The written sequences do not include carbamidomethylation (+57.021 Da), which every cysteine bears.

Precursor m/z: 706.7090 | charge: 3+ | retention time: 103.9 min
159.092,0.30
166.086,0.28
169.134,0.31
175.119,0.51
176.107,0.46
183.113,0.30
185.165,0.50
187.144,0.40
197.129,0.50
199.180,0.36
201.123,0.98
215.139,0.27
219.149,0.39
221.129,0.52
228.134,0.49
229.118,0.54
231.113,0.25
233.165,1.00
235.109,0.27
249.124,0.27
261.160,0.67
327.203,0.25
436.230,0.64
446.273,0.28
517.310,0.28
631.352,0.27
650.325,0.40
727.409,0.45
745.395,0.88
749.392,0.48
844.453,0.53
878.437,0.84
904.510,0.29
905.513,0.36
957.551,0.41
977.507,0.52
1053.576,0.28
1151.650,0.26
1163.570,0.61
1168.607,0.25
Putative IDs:
  EVVSQFGSLDVLVNNAGITR (probable)
Calculated mass: 2117.1117 Da | Cleavages seen: 7 of 19 | Protein match: 3-oxoacyl-[acyl-carrier-protein] reductase FabG (fabG, P0A0H9) | Residues: 75-94 | Neutral mass: 2117.105 Da | Order not fixed by the main ion series: E1-V2, V3-V11, L12-V13, G17-T19
Peaks accounted for: y1 at 175.119 | a2 at 201.123 | b2 at 229.118 | internal-LVN at 327.203 | y4 at 446.273 | y5 at 517.310 | y6 at 631.352 | y7 at 745.395 | y9 at 957.551

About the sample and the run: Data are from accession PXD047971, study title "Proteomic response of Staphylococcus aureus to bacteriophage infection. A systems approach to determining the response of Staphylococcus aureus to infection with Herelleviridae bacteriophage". In terms of species, the sample is from Staphylococcus aureus. Recorded for this sample: strain: SA191REV (sequence type 239); material: cells; medium: LB. enzyme=trypsin. Mass spectrometer used: Q Exactive HF.